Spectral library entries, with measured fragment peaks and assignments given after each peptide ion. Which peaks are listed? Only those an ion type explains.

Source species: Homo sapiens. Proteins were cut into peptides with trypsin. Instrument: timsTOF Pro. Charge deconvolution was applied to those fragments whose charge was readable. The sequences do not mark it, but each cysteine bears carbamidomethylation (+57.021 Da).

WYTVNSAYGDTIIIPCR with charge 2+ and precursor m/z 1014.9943
<peaks>
> m/z:350.143 RelativeIntensity:0.10 ion:b2
> m/z:432.202 RelativeIntensity:1.00 ion:y3
> m/z:433.194 RelativeIntensity:0.26 ion:b3-H2O
> m/z:451.198 RelativeIntensity:0.10 ion:b3
> m/z:532.255 RelativeIntensity:0.12 ion:b4-H2O
> m/z:545.288 RelativeIntensity:0.38 ion:y4
> m/z:658.375 RelativeIntensity:0.34 ion:y5
> m/z:822.367 RelativeIntensity:0.07 ion:b7
> m/z:967.425 RelativeIntensity:0.08 ion:b8-H2O
> m/z:987.540 RelativeIntensity:0.12 ion:y8
> m/z:1044.562 RelativeIntensity:0.18 ion:y9
> m/z:1207.620 RelativeIntensity:0.22 ion:y10
</peaks>
Conf.: high

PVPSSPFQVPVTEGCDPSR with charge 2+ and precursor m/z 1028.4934
<peaks>
> m/z:272.126 RelativeIntensity:0.01 ion:internal PSS
> m/z:294.176 RelativeIntensity:0.01 ion:b3
> m/z:359.200 RelativeIntensity:0.02 ion:y3
> m/z:468.246 RelativeIntensity:0.02 ion:b5
> m/z:472.253 RelativeIntensity:0.02 ion:internal PFQV
> m/z:691.284 RelativeIntensity:0.03 ion:y6
> m/z:712.370 RelativeIntensity:0.02 ion:b7
> m/z:820.332 RelativeIntensity:0.01 ion:y7
> m/z:840.420 RelativeIntensity:0.01 ion:b8
> m/z:911.505 RelativeIntensity:0.02 ion:a9
> m/z:921.369 RelativeIntensity:0.02 ion:y8
> m/z:939.497 RelativeIntensity:0.04 ion:b9
> m/z:1019.490 RelativeIntensity:0.06 ion:p-H2O++
> m/z:1100.476 RelativeIntensity:0.02 ion:y10-NH3
> m/z:1117.490 RelativeIntensity:0.06 ion:y10
> m/z:1118.500 RelativeIntensity:0.08 ion:y10 iso1
> m/z:1859.862 RelativeIntensity:0.29 ion:y17
> m/z:2055.973 RelativeIntensity:1.00 ion:p
</peaks>
Conf.: high